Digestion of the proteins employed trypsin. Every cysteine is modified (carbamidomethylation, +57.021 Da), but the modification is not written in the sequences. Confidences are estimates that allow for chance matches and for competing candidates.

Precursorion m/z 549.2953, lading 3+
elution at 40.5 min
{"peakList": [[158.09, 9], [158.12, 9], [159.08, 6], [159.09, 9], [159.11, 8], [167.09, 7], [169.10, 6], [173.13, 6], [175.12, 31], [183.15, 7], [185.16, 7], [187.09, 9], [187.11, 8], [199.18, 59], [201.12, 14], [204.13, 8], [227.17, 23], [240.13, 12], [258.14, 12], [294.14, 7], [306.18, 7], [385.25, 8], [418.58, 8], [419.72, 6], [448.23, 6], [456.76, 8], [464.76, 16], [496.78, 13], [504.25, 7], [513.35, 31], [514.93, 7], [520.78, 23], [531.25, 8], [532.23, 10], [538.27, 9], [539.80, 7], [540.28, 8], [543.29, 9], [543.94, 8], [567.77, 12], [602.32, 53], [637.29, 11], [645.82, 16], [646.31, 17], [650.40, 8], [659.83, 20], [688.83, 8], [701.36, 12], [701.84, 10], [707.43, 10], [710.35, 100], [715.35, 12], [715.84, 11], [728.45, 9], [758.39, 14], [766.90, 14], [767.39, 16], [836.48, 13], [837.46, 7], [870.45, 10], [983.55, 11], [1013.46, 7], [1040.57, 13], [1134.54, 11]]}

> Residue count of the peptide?
Residues: 14.

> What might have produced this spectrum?
ILTDYGFEGHPLRK [0.99]

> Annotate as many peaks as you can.
199.18 → a(2)
227.17 → b(2)
513.35 → y(4)
520.78 → y(9)++
543.29 → precursor-H2O+++
602.32 → y(10)++
650.40 → y(5)
659.83 → y(11)++
701.36 → y(12)-H2O++
701.84 → y(12)-NH3++
707.43 → y(6)
710.35 → y(12)++
758.39 → y(13)-NH3++
766.90 → y(13)++
836.48 → y(7)
983.55 → y(8)
1040.57 → y(9)

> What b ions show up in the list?
b2.

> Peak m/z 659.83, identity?
The peak at m/z 659.83 is assigned to y(11)++, which represents the last 11 residues (DYGFEGHPLRK), charge 2+.

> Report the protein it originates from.
NADH dehydrogenase [ubiquinone] iron-sulfur protein 3 (NAD9, Q95748), residues 132 to 145.

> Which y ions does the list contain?
y4, y5, y6, y7, y8, y9, y10, y11, y12 and y13.